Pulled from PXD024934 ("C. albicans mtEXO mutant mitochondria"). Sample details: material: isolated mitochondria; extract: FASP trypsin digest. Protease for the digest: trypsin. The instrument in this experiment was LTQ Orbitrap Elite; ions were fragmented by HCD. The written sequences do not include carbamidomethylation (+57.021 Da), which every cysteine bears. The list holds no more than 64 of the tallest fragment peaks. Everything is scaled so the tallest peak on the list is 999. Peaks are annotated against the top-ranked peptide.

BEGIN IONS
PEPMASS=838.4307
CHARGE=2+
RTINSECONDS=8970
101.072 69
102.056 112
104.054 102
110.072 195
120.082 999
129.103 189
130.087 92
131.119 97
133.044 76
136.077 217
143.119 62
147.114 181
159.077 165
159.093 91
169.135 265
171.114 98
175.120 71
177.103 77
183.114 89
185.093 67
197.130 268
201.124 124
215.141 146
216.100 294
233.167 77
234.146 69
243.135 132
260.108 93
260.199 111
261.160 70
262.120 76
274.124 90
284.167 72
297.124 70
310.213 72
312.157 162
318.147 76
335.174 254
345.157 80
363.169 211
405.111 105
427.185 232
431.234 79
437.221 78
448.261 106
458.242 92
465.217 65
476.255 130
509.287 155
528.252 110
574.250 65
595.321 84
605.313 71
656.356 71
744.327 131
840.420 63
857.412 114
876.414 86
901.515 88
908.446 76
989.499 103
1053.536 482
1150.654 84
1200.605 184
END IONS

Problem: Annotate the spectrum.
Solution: 147.11 [y1 +K] | 528.25 [y4 +SYM] | 744.33 [y6 +SE] | 857.41 [y7 +L] | 1053.54 [y9 +PV] | 1200.61 [y10 +F] | 159.08 [b2 +TG] | 216.10 [b3 +G] | 363.17 [b4 +F] | 476.26 [b5 +L] | 129.10 [y1-H2O] | 130.09 [y1-NH3] | 345.16 [b4-H2O] | 458.24 [b5-H2O] | 605.31 [b6-H2O] | 335.17 [a4] | 448.26 [a5] | 169.14 [int(PV-CO)] | 183.11 [int(LS-H2O)] | 197.13 [int(PV)] | 201.12 [int(LS)] | 233.17 [int(FL-CO)] | 261.16 [int(FL)] | 262.12 [int(GGF)] | 310.21 [int(PVL)] | 102.06 [immonium E] | 104.05 [immonium M] | 120.08 [immonium F] | 136.08 [immonium Y]

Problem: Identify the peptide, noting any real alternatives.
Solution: TGGFLFPVLSESYMK (very strong)